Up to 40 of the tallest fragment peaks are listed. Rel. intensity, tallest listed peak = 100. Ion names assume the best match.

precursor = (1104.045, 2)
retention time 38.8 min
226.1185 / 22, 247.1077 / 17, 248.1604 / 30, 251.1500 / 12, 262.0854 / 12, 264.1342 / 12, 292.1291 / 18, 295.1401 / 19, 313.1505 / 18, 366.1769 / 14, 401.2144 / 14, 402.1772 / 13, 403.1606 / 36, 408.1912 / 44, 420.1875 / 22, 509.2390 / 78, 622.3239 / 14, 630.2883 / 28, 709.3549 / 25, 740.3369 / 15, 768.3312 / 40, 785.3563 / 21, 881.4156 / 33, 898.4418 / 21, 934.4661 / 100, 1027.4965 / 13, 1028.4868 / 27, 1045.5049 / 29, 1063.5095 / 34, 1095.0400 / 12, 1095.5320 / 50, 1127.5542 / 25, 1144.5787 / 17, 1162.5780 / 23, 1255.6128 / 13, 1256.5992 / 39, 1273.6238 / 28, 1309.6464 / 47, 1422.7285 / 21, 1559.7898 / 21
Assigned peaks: y2 248.1604 | y3 408.1912 | y4 509.2390 | y5 622.3239 | y6 709.3549 | y8 934.4661 | y9 1063.5095 | y10 1162.5780 | y11 1309.6464 | y12 1422.7285 | y13 1559.7898 | b2 292.1291 | b3 420.1875 | b6 785.3563 | b7 898.4418 | b8 1045.5049 | b9 1144.5787 | b10 1273.6238 | b3-H2O 402.1772 | b3-NH3 403.1606 | b5-H2O 630.2883 | b6-NH3 768.3312 | b7-NH3 881.4156 | b8-H2O 1027.4965 | b8-NH3 1028.4868 | b9-NH3 1127.5542 | b10-H2O 1255.6128 | b10-NH3 1256.5992 | a2 264.1342 | p-H2O^2 1095.0400 | p-NH3^2 1095.5320 | PQ internal 226.1185 | HL internal 251.1500 | TC[Carbamidomethyl] internal 262.0854 | PQS-H2O internal 295.1401 | PQS internal 313.1505 | LDH internal 366.1769
ID: QYQLDHLFVEPQSITC[Carbamidomethyl]TK
Confidence in the match: very strong, 99%
Molecular formula: C98H151N25O31S
Theoretical neutral mass: 2206.0729 Da
Share of listed intensity explained: 96%
Backbone bonds with an ion: 13 of 17
Source protein: Bisucaberin biosynthesis protein C (bibC, B6EP94)
Protein positions: 278-295
Species: Aliivibrio salmonicida
Measured neutral mass: 2206.075 Da

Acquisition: Source organism: Aliivibrio salmonicida LFI1238. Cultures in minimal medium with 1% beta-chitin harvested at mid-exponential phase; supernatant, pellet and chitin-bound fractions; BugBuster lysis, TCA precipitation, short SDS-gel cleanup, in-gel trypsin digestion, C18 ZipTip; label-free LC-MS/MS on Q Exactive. Sample conditions: strain: LFI1238; medium: minimal medium with 1% beta-chitin as sole carbon source; time: mid-exponential phase. Cleavage enzyme: trypsin. Acquisition details: instrument Q Exactive, fragmentation HCD.